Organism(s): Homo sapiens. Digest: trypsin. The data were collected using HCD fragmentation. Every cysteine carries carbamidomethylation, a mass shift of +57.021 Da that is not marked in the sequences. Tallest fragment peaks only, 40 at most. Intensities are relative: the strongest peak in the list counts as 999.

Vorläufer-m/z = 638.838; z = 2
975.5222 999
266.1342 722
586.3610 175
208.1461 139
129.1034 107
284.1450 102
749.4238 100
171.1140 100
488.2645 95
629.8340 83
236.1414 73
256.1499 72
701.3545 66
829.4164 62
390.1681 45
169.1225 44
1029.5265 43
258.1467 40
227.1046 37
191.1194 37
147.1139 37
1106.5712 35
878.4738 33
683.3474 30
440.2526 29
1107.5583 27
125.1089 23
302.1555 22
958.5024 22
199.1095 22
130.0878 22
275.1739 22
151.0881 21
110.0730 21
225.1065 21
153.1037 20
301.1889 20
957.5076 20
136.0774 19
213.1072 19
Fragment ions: y8 at 975.5222, y5 at 586.3610, y1-H2O at 129.1034, b2-H2O at 284.1450, y6 at 749.4238, b1 at 171.1140, y8++ at 488.2645, precursor-H2O++ at 629.8340, internal PEYPTL at 701.3545, internal PEY at 390.1681, y2-NH3 at 258.1467, internal PE at 227.1046, y1 at 147.1139, y9 at 1106.5712, y7 at 878.4738, internal PTLQ at 440.2526, b2 at 302.1555, y8-NH3 at 958.5024, internal PT at 199.1095, y1-NH3 at 130.0878, y2 at 275.1739, y8-H2O at 957.5076, imm Y at 136.0774
Rank 1: (ac)-KMPEYPTLQK
Confidence: 99%
Mods: acetylation on the N-terminus; Elemental formula: C58H93N13O17S; Monoisotopic mass: 1275.6533 Da; Protein match: Cyclin-dependent kinase 19 (CDK19, Q9BWU1); Position in protein: 272-281; Precursor neutral mass: 1275.661 Da; Stretches of unproven order: P6-L8